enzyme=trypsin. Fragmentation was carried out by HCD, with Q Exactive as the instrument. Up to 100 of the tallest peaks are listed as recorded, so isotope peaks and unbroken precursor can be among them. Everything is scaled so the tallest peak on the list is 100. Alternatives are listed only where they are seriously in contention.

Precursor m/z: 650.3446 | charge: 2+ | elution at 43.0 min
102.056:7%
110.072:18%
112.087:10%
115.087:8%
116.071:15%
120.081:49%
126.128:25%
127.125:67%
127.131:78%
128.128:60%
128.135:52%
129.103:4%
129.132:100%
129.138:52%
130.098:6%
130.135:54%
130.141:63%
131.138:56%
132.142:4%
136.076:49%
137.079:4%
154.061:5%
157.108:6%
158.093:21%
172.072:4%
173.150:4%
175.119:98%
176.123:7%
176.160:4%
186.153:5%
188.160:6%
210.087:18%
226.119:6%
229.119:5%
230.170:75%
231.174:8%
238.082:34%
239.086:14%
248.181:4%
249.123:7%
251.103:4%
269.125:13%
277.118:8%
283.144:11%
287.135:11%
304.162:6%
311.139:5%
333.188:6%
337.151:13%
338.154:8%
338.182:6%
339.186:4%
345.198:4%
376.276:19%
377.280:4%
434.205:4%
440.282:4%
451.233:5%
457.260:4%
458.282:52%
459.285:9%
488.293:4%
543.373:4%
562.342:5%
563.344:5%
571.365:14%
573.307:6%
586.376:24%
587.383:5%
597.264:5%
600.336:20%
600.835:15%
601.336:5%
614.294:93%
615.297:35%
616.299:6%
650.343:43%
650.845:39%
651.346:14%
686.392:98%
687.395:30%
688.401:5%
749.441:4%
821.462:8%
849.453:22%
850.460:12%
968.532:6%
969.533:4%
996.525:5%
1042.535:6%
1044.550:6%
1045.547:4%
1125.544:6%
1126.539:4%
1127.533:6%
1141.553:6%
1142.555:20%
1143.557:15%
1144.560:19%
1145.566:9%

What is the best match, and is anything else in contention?
#1 [TMT6plex]-K[Succinyl]IDYFER - good

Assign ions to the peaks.
102.056 immonium E; 112.087 immonium R-NH3; 120.081 immonium F; 126.128 tag reporter; 127.125 tag reporter; 127.131 tag reporter; 128.128 tag reporter; 128.135 tag reporter; 129.132 tag reporter; 129.138 tag reporter; 130.135 tag reporter; 130.141 tag reporter; 131.138 tag reporter; 132.142 tag reporter iso1; 136.076 immonium Y; 137.079 immonium Y iso1; 157.108 y1-H2O+; 158.093 y1-NH3+; 175.119 y1+; 176.123 y1+ iso1; 229.119 int. ID; 230.170 cleaved tag; 231.174 cleaved tag iso1; 249.123 int. FE-CO; 277.118 int. FE; 283.144 int. YF-CO; 287.135 y2-NH3+; 304.162 y2+; 311.139 int. YF; 434.205 y3-NH3+; 451.233 y3+; 458.282 b1+; 459.285 b1+ iso1; 543.373 a2+; 571.365 b2+; 597.264 y4-NH3+; 614.294 y4+; 615.297 y4+ iso1; 616.299 y4+ iso2; 650.343 precursor++; 650.845 precursor++ iso1; 651.346 precursor++ iso2; 686.392 b3+; 687.395 b3+ iso1; 688.401 b3+ iso2; 821.462 a4+; 849.453 b4+; 850.460 b4+ iso1; 968.532 a5+; 969.533 a5+ iso1; 996.525 b5+

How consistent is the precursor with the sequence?
That is an error of +2.8 ppm, since the calculated m/z is 650.3428.

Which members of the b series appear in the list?
b1, b2, b3, b4 and b5.

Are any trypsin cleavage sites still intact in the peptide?
No missed cleavages.